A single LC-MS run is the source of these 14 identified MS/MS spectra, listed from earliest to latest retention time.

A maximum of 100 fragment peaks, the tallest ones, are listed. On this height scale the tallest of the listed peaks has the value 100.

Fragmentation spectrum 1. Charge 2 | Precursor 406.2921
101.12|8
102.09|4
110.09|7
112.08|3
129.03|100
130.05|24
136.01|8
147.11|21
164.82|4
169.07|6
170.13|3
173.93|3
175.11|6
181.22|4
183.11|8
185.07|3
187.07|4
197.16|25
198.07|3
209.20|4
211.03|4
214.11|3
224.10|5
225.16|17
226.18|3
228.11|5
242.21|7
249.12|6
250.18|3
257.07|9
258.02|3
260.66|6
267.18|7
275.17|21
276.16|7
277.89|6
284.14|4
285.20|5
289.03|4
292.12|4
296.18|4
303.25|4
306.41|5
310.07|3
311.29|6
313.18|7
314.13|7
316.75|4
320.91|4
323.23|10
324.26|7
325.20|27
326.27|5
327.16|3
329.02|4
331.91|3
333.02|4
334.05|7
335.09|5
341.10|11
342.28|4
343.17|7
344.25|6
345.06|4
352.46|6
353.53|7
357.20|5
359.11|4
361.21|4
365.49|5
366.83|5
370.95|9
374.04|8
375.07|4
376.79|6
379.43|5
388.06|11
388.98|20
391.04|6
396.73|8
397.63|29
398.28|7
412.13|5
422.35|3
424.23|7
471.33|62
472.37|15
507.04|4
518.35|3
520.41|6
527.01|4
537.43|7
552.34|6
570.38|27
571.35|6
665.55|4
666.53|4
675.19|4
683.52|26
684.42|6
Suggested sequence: KLVPVKK, probability 99%
Mods: none | Order not shown by the fragments: P4-V5
Ions assigned: 129.03 y1-H2O, 471.33 y4, 570.38 y5, 683.52 y6, 147.11 y1, 275.17 y2, 225.16 b2-NH3, 472.37 y4 isotope, 341.10 b3, 323.23 b3-H2O, 101.12 a1, 537.43 b5, 242.21 b2, 571.35 y5 isotope, 684.42 y6 isotope

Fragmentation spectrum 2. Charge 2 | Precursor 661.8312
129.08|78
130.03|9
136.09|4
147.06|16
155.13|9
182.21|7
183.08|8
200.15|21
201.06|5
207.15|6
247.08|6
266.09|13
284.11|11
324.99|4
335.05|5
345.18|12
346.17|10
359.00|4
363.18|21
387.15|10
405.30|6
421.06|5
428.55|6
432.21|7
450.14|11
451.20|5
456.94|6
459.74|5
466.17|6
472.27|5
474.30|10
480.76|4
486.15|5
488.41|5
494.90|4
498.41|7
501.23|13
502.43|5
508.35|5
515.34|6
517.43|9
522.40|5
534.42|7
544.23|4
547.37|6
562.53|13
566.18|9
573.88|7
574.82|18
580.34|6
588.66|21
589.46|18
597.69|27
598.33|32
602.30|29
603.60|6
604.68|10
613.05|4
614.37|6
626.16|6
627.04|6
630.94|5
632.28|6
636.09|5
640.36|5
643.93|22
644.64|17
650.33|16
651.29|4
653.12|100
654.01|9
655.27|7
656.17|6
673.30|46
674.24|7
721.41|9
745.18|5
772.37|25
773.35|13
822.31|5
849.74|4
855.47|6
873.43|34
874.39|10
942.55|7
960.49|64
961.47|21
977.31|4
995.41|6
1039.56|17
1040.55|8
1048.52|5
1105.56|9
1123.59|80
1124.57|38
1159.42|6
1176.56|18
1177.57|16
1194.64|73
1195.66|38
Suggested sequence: KAYSTVATNCHK, probability 90%
Ions assigned: 653.12 prec-H2O++, 1123.59 y10, 129.08 y1-H2O, 1194.64 y11, 960.49 y9, 673.30 y6, 1124.57 y10 isotope, 1195.66 y11 isotope, 873.43 y8, 602.30 y5, 772.37 y7, 363.18 b3, 961.47 y9 isotope, 200.15 b2, 1176.56 b11, 1039.56 b10, 147.06 y1, 650.33 b6, 562.53 y10++, 773.35 y7 isotope, 501.23 y4, 266.09 y2-H2O, 345.18 b3-H2O, 284.11 y2, 450.14 b4, 387.15 y3, 874.39 y8 isotope, 721.41 b7, 1105.56 y10-H2O, 1040.55 b10 isotope, 183.08 b2-NH3, 655.27 y6-H2O, 942.55 y9-H2O, 182.21 b2-H2O, 674.24 y6 isotope, 432.21 b4-H2O, 632.28 b6-H2O, 855.47 y8-H2O, 502.43 y4 isotope, 136.09 Imm-Y, 480.76 y9++, 651.29 b6 isotope

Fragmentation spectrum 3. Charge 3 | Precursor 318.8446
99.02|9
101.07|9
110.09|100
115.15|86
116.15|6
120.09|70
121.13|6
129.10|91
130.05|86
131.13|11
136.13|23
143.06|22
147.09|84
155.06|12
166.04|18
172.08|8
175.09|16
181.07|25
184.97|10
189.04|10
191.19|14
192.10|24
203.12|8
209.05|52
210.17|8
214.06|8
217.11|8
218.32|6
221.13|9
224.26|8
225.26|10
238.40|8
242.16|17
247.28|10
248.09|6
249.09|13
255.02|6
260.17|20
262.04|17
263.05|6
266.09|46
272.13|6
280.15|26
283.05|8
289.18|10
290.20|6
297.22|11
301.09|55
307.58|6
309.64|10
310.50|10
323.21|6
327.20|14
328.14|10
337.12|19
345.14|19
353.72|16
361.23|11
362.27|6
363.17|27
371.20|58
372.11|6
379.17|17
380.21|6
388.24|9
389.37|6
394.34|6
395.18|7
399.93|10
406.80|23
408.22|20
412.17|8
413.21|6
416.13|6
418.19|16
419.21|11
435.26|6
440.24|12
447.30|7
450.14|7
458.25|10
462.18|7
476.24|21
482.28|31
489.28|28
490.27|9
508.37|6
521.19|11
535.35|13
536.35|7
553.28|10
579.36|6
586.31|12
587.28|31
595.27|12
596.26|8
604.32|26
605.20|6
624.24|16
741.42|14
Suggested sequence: AAAHQLCLK, probability 90%
Ions assigned: 110.09 Imm-H, 129.10 y1-H2O, 115.15 a2, 147.09 y1, 371.20 y6++, 363.17 y3, 604.32 y5, 406.80 y7++, 143.06 b2, 476.24 y4, 260.17 y2, 345.14 y3-H2O, 242.16 y2-H2O, 741.42 y6, 214.06 b3, 462.18 b5-NH3, 605.20 y5 isotope

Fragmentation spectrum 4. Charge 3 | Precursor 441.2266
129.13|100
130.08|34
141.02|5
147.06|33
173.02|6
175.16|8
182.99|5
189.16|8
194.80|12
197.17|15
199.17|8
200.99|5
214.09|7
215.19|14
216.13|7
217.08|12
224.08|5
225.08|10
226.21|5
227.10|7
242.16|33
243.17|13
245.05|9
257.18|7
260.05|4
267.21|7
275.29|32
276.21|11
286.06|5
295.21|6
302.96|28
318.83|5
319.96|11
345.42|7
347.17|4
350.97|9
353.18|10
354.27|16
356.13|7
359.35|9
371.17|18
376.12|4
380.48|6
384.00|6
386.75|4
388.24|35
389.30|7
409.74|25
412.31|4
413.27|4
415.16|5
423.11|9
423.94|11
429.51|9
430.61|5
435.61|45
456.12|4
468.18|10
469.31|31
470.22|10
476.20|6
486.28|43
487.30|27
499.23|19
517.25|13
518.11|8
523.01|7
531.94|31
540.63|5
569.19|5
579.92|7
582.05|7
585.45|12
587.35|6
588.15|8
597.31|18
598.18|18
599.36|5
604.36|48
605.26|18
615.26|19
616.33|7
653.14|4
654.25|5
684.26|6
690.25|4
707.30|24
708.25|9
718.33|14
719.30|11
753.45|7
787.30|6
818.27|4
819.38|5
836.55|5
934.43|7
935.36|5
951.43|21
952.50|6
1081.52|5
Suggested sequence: KLEDECSELKK, probability 90%
Ions assigned: 129.13 y1-H2O, 604.36 y5, 486.28 b4, 388.24 y3, 242.16 b2, 147.06 y1, 275.29 y2, 302.96 y5++, 409.74 y7-H2O++, 707.30 y6, 951.43 y8, 615.26 b5, 371.17 b3, 597.31 y10++, 605.26 y5 isotope, 354.27 y6++ or b3-NH3, 718.33 b6, 517.25 y4, 194.80 y3++, 225.08 b2-NH3, 353.18 b3-H2O, 468.18 b4-H2O or b8++, 708.25 y6 isotope, 588.15 b10++ or y10-H2O++, 257.18 y2-H2O, 389.30 y3 isotope, 616.33 b5 isotope, 214.09 a2, 952.50 y8 isotope, 787.30 b7-H2O, 476.20 y8++, 819.38 y7-NH3

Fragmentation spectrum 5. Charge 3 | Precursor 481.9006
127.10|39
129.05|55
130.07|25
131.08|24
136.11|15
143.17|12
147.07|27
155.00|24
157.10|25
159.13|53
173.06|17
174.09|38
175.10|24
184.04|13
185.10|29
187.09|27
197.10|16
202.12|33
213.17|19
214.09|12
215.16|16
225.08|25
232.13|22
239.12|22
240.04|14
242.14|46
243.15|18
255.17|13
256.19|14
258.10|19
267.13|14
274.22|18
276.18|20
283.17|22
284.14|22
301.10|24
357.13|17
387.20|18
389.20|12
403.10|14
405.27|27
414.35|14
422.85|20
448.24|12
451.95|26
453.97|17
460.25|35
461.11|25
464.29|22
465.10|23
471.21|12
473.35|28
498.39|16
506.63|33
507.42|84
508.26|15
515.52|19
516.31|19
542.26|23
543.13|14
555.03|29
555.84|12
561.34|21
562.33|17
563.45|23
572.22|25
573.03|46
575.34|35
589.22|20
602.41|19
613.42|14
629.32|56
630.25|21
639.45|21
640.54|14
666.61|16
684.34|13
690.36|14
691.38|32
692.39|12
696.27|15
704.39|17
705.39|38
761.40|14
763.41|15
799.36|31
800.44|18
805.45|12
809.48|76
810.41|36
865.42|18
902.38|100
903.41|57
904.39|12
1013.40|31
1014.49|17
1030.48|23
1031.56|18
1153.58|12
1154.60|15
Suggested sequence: NSVLQCGISHEEK, probability 90%
Ions assigned: 902.38 y8 or b9, 629.32 y5, 129.05 y1-H2O, 174.09 a2, 202.12 b2, 799.36 y7, 147.07 y1, 405.27 y3, 451.95 b9++ or y8++, 572.22 y10++, 301.10 b3, 542.26 y4 or b5, 1030.48 y9, 284.14 b3-NH3, 630.25 y5 isotope, 276.18 y2, 258.10 y2-H2O, 1031.56 y9 isotope, 800.44 y7 isotope, 387.20 y3-H2O, 184.04 b2-H2O, 684.34 b7-H2O

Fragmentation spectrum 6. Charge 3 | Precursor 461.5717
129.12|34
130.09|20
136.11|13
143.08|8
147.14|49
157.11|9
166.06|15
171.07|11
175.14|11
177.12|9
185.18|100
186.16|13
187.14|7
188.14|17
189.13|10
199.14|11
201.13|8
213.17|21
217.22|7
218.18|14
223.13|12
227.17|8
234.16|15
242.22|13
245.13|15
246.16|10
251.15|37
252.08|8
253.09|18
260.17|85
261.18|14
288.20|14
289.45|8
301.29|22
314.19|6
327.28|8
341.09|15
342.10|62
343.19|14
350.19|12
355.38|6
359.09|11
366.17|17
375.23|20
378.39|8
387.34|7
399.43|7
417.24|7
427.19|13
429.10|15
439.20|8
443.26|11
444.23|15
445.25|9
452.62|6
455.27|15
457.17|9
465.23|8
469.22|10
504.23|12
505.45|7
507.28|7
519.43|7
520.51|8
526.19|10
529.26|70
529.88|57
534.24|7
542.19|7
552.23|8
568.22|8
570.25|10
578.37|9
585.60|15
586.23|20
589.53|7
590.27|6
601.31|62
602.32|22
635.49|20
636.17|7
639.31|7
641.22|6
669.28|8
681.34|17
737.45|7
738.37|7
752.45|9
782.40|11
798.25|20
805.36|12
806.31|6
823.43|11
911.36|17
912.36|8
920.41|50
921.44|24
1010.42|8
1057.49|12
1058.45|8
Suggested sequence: LVIHDCTPEDIK, probability 90%
Ions assigned: 185.18 a2, 260.17 y2, 529.26 y9++, 601.31 y5, 920.41 y8, 147.14 y1, 129.12 y1-H2O, 921.44 y8 isotope, 301.29 y5++, 602.32 y5 isotope, 213.17 b2, 635.49 y11++, 375.23 y3, 681.34 b6, 188.14 y3++, 341.09 b6++, 242.22 y2-H2O, 504.23 y4, 805.36 y7, 1057.49 y9, 782.40 b7, 578.37 b5, 1058.45 y9 isotope, 806.31 y7 isotope

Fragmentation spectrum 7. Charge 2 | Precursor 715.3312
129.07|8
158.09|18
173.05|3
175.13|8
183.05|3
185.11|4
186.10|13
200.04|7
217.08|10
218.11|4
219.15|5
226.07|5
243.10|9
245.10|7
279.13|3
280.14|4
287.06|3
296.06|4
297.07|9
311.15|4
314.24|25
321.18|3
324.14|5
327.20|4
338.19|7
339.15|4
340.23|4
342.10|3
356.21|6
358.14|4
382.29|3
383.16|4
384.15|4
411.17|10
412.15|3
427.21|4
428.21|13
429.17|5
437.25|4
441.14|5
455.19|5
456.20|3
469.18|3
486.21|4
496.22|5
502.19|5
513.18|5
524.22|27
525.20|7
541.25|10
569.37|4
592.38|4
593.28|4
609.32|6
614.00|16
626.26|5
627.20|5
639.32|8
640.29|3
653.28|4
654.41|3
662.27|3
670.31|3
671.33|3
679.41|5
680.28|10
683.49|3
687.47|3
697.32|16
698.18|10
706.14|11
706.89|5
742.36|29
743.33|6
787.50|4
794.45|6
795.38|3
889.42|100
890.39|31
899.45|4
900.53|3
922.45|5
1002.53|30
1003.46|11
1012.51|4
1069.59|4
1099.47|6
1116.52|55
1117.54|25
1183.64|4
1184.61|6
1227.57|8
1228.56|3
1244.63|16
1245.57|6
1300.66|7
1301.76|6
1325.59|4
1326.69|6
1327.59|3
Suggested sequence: NAQNIFCDSVYR, probability 90%
Ions assigned: 889.42 y7, 1116.52 y9, 890.39 y7 isotope, 1002.53 y8, 742.36 y6, 524.22 b5-NH3 or y4, 1117.54 y9 isotope, 314.24 b3, 158.09 a2 or y1-NH3, 614.00 y10-H2O++, 1244.63 y10, 428.21 b4, 186.10 b2, 706.14 prec-H2O++, 1003.46 y8 isotope, 411.17 b4-NH3, 541.25 b5, 297.07 b3-NH3, 639.32 y5, 175.13 y1, 338.19 y2, 1099.47 y9-NH3, 743.33 y6 isotope, 1245.57 y10 isotope, 437.25 y3, 296.06 b3-H2O, 670.31 b6-H2O, 412.15 b4-NH3 isotope, 640.29 y5 isotope, 321.18 y2-NH3

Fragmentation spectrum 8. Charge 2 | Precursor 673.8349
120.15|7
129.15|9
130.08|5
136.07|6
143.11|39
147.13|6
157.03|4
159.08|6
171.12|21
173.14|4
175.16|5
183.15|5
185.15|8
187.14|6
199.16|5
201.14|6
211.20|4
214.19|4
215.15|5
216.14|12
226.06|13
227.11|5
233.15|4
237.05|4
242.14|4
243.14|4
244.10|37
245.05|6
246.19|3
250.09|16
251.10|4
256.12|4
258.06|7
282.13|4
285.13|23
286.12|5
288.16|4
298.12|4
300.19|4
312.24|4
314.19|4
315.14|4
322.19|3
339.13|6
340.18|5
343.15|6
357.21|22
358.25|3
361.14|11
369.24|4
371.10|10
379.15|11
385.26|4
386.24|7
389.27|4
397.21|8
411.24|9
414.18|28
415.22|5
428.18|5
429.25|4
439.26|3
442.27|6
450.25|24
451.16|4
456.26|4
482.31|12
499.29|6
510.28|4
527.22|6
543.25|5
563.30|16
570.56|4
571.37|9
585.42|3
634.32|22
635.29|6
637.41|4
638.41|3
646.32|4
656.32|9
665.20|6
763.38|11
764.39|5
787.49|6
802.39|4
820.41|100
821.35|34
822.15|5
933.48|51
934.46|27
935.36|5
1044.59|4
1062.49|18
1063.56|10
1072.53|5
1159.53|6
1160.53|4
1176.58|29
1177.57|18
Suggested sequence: AVNELGEALAECK, probability 90%
Ions assigned: 820.41 y8, 933.48 y9, 143.11 a2, 821.35 y8 isotope, 1176.58 y11, 414.18 b4, 934.46 y9 isotope, 450.25 y4, 285.13 b3, 634.32 y6, 171.12 b2, 1177.57 y11 isotope, 1062.49 y10, 563.30 y5, 250.09 y2, 361.14 y3-H2O, 763.38 y7, 379.15 y3, 1063.56 y10 isotope, 129.15 y1-H2O, 397.21 b4-NH3, 386.24 a4, 635.29 y6 isotope, 1159.53 y11-NH3, 527.22 b5, 147.13 y1, 499.29 a5, 415.22 b4 isotope, 764.39 y7 isotope, 510.28 b5-NH3, 1044.59 y10-H2O, 802.39 y8-H2O, 1160.53 y11-NH3 isotope, 451.16 y4 isotope, 233.15 y2-NH3

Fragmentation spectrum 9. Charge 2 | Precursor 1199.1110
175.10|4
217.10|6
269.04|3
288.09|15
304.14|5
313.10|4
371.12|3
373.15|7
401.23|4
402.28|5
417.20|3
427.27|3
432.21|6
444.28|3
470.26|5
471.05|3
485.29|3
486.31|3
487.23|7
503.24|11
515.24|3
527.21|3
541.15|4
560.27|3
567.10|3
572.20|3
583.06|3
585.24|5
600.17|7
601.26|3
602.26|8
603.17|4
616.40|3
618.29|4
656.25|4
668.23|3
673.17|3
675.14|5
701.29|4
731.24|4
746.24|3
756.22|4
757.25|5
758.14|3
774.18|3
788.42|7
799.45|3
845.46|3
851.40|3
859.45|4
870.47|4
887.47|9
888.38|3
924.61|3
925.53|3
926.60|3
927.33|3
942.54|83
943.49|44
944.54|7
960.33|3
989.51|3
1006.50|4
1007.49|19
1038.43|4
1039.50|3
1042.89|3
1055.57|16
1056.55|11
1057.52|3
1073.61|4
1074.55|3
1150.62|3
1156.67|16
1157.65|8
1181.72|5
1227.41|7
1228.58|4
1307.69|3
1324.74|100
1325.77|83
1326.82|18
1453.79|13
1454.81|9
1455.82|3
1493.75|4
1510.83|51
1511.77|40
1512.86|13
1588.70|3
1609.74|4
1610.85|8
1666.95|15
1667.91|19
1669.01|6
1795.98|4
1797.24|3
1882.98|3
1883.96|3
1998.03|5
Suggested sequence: ICAINSEGVGEPATLPGSVVAQER, probability 90%
Ions assigned: 1324.74 y13, 942.54 y9, 1325.77 y13 isotope, 1510.83 y15, 943.49 y9 isotope, 1511.77 y15 isotope, 1055.57 y10, 1156.67 y11, 288.09 b3, 1666.95 y17, 1453.79 y14, 503.24 y4, 887.47 b9, 1454.81 y14 isotope, 1157.65 y11 isotope, 487.23 a5, 373.15 a4, 432.21 y3, 217.10 b2, 304.14 y2, 701.29 y6, 401.23 b4, 1073.61 b11, 859.45 a9, 1493.75 y15-NH3, 731.24 b7, 870.47 b9-NH3, 175.10 y1, 926.60 b10-H2O, 486.31 y4-NH3, 924.61 y9-H2O, 888.38 b9 isotope, 515.24 b5, 1883.96 y19 isotope, 485.29 y4-H2O, 1074.55 b11 isotope, 1307.69 y13-NH3, 1882.98 y19, 845.46 y8

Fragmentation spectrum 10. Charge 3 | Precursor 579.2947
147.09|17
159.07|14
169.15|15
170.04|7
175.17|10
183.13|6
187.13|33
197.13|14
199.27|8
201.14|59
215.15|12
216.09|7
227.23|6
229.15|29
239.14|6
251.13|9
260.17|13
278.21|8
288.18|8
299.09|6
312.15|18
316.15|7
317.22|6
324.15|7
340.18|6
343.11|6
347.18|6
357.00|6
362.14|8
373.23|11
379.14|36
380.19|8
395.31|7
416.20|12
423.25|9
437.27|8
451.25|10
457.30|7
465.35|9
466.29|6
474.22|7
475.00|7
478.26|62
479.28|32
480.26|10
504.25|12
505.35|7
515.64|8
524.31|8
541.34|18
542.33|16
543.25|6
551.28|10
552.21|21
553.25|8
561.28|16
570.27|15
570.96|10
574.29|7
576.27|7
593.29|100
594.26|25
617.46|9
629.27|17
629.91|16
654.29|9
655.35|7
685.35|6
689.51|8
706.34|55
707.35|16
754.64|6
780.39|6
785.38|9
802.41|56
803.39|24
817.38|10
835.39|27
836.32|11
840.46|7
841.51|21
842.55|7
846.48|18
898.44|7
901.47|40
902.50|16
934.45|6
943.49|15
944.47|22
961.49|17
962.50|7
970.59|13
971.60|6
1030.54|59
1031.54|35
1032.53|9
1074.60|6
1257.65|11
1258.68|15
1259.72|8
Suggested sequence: DILHPPEVELDVTCR, probability 90%
Ions assigned: 593.29 y5, 478.26 y4, 1030.54 b9, 201.14 a2, 802.41 b7, 706.34 y6, 901.47 b8, 379.14 y3, 1031.54 b9 isotope, 229.15 b2, 835.39 y7, 594.26 y5 isotope, 803.39 b7 isotope, 629.27 y11++, 902.50 b8 isotope, 707.35 y6 isotope, 1258.68 b11, 260.17 y2-H2O, 836.32 y7 isotope, 1257.65 y11, 175.17 y1, 817.38 y7-H2O, 451.25 b8++ or a4, 362.14 y3-NH3, 380.19 y3 isotope, 515.64 b9++, 278.21 y2, 1259.72 b11 isotope, 324.15 b3-H2O, 934.45 y8

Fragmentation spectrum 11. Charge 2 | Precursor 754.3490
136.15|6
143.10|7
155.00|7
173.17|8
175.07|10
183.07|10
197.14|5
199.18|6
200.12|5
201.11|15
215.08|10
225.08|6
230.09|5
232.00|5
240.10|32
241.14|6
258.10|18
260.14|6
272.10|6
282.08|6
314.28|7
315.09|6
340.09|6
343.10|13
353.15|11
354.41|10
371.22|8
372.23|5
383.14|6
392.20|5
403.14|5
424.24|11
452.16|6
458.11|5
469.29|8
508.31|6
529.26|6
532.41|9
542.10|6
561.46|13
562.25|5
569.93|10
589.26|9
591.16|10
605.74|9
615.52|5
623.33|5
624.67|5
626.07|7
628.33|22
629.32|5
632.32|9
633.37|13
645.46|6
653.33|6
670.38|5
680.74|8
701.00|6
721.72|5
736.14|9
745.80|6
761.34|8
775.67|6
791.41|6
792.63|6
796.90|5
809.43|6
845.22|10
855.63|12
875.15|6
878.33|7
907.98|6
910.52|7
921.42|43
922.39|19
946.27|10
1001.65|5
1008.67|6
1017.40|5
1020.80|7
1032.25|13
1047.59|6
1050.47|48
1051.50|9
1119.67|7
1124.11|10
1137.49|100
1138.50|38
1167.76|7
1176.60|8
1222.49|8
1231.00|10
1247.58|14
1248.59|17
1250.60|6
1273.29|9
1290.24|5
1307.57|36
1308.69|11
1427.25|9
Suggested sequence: VTGLSEGCEYFFR, probability 90%
Ions assigned: 1137.49 y9, 1050.47 y8, 921.42 y7, 1138.50 y9 isotope, 1307.57 y11, 240.10 b3-H2O, 922.39 y7 isotope, 258.10 b3, 201.11 b2, 353.15 b4-H2O, 1308.69 y11 isotope, 183.07 b2-H2O, 175.07 y1, 632.32 y4, 1051.50 y8 isotope, 469.29 y3, 371.22 b4, 761.34 y5, 173.17 a2, 136.15 Imm-Y, 1250.60 y10, 230.09 a3, 458.11 b5

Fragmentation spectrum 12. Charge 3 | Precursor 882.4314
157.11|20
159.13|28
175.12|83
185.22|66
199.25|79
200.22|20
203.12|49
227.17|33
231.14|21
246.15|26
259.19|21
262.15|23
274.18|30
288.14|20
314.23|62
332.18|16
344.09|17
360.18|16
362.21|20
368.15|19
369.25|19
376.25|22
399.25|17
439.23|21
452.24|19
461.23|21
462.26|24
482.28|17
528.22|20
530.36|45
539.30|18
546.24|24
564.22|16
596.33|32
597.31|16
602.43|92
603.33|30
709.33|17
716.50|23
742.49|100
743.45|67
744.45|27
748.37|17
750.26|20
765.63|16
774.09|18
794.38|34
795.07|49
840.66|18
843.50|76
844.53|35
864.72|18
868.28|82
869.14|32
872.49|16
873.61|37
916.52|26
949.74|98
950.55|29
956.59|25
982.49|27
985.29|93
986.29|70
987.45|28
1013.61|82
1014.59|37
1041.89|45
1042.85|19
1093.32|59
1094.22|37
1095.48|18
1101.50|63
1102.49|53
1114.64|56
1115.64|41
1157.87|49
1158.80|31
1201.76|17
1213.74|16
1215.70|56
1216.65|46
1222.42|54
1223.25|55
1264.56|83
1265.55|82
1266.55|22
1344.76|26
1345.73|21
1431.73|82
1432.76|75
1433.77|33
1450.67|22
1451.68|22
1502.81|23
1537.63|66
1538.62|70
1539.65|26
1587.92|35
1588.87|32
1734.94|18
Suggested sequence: TTEECLAYFGVSETTGLTPDQVKR, probability 90%
Ions assigned: 742.49 y6, 949.74 y17++, 985.29 y18++, 175.12 y1, 868.28 y16++, 1431.73 y13, 1013.61 y9, 843.50 y7, 1432.76 y13 isotope, 1093.32 y20++, 1114.64 y10, 1215.70 y11, 1222.42 y22++, 1157.87 y21++, 203.12 b2, 1216.65 y11 isotope, 1041.89 y19++, 530.36 y4, 1115.64 y10 isotope, 1014.59 y9 isotope, 1587.92 y15, 844.53 y7 isotope, 794.38 y15++, 1588.87 y15 isotope, 1344.76 y12, 956.59 y8, 546.24 b5-H2O, 716.50 y13++, 1345.73 y12 isotope, 231.14 b4++, 461.23 b4, 157.11 y1-H2O, 1734.94 y16, 748.37 b7, 332.18 b3, 564.22 b5

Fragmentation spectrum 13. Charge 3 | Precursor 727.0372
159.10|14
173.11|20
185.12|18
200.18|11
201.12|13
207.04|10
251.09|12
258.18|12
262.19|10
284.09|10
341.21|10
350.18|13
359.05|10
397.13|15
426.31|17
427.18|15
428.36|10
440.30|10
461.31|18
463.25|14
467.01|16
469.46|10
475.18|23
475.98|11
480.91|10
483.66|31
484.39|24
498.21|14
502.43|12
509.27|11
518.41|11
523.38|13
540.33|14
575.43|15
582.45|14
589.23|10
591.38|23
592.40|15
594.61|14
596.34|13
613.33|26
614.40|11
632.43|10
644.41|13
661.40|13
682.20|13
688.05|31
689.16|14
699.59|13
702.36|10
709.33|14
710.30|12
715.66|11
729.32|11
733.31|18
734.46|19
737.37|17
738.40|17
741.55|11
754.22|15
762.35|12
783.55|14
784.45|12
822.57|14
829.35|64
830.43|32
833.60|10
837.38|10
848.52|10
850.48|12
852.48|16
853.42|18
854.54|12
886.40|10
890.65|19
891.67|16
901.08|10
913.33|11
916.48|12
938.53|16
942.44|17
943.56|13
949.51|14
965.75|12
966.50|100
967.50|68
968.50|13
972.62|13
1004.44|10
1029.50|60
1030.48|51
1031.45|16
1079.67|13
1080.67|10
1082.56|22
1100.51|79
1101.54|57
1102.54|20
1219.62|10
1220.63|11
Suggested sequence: VIHLQFNNIASITDDTFCK, probability 90%
Ions assigned: 966.50 b8, 1100.51 y10, 967.50 b8 isotope, 829.35 y7, 1029.50 y9, 1101.54 y10 isotope, 830.43 y7 isotope, 483.66 b8++, 613.33 y5, 591.38 b5, 738.40 b6, 942.44 y8, 852.48 b7, 397.13 y3, 949.51 b8-NH3, 540.33 b9++, 498.21 y4, 463.25 b4, 350.18 b3, 1079.67 b9, 965.75 b17++, 614.40 y5 isotope, 1080.67 b9 isotope

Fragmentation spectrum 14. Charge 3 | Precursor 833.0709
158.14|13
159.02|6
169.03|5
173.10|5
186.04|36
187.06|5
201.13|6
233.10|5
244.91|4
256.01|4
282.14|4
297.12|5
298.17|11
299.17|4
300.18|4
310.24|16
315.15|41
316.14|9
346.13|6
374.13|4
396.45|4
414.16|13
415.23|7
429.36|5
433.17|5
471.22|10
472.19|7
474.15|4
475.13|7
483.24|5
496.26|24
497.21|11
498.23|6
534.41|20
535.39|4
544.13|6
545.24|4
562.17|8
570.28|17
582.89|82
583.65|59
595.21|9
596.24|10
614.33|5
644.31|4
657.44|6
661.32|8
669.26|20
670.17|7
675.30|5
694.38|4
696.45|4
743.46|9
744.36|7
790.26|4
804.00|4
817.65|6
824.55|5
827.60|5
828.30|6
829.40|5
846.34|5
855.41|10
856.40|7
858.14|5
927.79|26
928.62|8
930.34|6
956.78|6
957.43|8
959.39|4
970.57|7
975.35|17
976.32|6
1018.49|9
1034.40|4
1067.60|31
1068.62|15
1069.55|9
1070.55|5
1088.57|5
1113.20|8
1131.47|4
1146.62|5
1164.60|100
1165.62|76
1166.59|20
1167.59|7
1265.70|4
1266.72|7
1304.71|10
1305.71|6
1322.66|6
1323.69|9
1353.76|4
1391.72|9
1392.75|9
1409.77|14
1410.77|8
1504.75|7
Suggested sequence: NAEVSLECELSGTPPFEVVWYK, probability 90%
Ions assigned: 1164.60 y9, 582.89 y9++, 1165.62 y9 isotope, 315.15 b3, 186.04 b2, 1067.60 y8, 496.26 y3, 534.41 y8++, 975.35 b9, 310.24 y2, 1068.62 y8 isotope, 1409.77 y12, 414.16 b4, 158.14 a2, 497.21 y3 isotope, 298.17 y4++ or b3-NH3, 596.24 b6-H2O, 1304.71 y11-H2O, 595.21 y4, 1391.72 y12-H2O, 743.46 b7, 957.43 b9-H2O, 1410.77 y12 isotope, 1504.75 y13-H2O, 970.57 y7, 976.32 b9 isotope, 1322.66 y11, 1305.71 y11-H2O isotope, 1088.57 b10, 846.34 b8, 1146.62 y9-H2O, 483.24 b5-H2O, 614.33 b6, 169.03 b2-NH3, 297.12 b3-H2O, 694.38 y5, 1265.70 y10

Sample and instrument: This sample is of Homo sapiens origin. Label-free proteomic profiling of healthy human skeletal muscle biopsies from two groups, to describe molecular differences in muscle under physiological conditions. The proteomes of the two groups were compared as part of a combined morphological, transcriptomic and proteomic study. Experimental condition: material: skeletal muscle biopsy; clinical group: healthy (no neuromuscular disorder); extract: whole tissue protein lysate, tryptic digest. The protein sample was treated with trypsin for digestion. MS2 spectra: HCD, acquired on Orbitrap Fusion Lumos. Fragments were measured at unit resolution, so match them within 0.5 m/z.